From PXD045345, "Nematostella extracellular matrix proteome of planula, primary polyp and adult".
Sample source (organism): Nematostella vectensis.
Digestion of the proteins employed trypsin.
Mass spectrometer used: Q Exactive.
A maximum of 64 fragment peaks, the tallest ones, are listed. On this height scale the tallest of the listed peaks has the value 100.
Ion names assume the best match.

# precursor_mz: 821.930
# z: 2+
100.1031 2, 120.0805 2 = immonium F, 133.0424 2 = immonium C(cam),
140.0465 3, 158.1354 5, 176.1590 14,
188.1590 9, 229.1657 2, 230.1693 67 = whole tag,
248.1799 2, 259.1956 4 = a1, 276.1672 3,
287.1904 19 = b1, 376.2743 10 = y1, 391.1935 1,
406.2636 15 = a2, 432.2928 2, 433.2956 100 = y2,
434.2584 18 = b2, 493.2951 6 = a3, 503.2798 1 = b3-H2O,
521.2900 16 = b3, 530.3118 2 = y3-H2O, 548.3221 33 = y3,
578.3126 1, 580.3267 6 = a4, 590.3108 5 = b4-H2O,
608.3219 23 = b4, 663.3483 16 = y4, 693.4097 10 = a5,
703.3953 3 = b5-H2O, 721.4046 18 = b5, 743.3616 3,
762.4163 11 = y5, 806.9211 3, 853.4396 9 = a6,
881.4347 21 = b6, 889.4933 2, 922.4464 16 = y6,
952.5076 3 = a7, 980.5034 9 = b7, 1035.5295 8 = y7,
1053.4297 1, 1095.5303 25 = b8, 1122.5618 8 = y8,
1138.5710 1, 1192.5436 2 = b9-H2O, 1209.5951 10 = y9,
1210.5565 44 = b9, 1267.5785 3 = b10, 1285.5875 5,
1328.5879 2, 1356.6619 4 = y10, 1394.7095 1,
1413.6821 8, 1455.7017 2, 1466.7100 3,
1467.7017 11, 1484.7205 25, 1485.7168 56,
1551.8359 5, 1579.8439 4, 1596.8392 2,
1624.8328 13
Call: [TMT6plex]-GFSSLC[Carbamidomethyl]VDDGK[TMT6plex] (0.99)
Mods: a TMT 6/10/11-plex tag on the N-terminus, carbamidomethylation on C6 and a TMT 6/10/11-plex tag on K11 | Cleavages seen: 10 of 10 | Precursor neutral mass: 1641.845 Da | Residues the ladder does not order: none